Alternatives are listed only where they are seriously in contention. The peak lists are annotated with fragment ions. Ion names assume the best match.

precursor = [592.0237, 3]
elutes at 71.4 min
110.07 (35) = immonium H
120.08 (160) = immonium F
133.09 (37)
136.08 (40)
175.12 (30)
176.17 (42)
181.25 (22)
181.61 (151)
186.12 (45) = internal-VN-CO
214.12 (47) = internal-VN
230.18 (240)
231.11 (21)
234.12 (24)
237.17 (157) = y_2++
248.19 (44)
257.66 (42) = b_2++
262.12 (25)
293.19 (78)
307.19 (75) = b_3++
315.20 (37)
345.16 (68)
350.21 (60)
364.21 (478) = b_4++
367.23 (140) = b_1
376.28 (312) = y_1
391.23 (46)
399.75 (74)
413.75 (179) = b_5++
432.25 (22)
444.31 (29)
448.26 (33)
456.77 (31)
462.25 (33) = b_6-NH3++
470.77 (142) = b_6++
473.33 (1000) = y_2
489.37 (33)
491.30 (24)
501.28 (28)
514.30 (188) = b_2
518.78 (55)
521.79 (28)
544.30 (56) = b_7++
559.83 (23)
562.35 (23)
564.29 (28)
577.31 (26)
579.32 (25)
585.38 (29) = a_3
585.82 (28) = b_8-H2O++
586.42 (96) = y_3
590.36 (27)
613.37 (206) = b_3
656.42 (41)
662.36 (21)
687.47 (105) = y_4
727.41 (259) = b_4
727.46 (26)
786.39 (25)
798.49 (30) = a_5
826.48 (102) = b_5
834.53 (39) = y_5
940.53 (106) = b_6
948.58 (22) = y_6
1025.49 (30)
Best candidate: (+229.16)-HFVNVNFTLPK(+229.16)
Est. probability: 0.99
Modifications: a TMT 6/10/11-plex tag on the N-terminus and a TMT 6/10/11-plex tag on K11; Chemical formula: C79[13C]8H134N18[15N]2O19; Calculated monoisotopic mass: 1773.0343 Da; Precursor error: +8.4 ppm; Intensity explained: 72%

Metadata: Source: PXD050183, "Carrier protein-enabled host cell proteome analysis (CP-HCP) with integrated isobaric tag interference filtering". Organism of origin: Escherichia coli. The sample: strain: DH5-alpha; material: cell lysate digest; medium: LB broth. The proteins were cleaved with trypsin. Acquisition details: instrument Orbitrap Fusion, fragmentation HCD.